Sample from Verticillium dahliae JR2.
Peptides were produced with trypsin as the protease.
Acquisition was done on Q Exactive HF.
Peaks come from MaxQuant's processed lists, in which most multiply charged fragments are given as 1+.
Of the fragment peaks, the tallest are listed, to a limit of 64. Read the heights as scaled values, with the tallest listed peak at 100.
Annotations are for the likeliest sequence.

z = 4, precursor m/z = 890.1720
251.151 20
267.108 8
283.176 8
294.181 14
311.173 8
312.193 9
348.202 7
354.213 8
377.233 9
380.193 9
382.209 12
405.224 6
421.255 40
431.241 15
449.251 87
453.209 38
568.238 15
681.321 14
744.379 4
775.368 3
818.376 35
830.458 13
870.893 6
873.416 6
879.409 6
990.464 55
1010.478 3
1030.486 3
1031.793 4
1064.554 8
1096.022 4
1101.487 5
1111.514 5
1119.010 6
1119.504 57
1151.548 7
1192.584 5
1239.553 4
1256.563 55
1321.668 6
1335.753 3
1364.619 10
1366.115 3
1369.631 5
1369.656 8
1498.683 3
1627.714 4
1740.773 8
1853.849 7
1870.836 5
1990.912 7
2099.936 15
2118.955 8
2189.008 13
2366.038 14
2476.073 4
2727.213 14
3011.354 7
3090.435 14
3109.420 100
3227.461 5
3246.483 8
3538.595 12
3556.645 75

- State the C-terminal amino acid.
  It is arginine (R).

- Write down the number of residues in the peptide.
  A total of 31 residues.

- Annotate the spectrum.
    453.209 y3 +YDR
  568.238 y4 +D
  681.321 y5 +I
  818.376 y6 +H
  990.464 y8 +TA
  1119.504 y9 +E
  1256.563 y10 +H
  1369.656 y11 +L
  1498.683 y12 +E
  1627.714 y13 +E
  2099.936 y17
  1119.010 y18 2+ +H
  2366.038 y19 +E
  1364.619 y22 2+ +PHQ
  3109.420 y27
  3246.483 y28 +H
  312.193 b3 +TPL
  449.251 b4 +H
  830.458 b9
  1064.554 b11 +PH
  1321.668 b13 +QE
  1030.486 b19 2+
  2189.008 b20 +E
  1151.548 b21 2+ +L
  1101.487 y9-H2O
  1239.553 y10-NH3
  2476.073 y20-H2O
  294.181 b3-H2O
  431.241 b4-H2O
  421.255 a4
  251.151 internal LH
  267.108 internal EH
  311.173 internal PGGV
  348.202 internal PLH
  380.193 internal ELH
  382.209 internal PGGVA
  405.224 internal LHPG

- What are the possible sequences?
  TPLHPGGVAPHQEHTELEEELHETAHIDYDR (confidence 0.99)

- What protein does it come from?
  Phosphoenolpyruvate carboxykinase (ATP) (VDGE_07446, A0A444RQC2), residues 43 to 73 (shared; other genes: 1).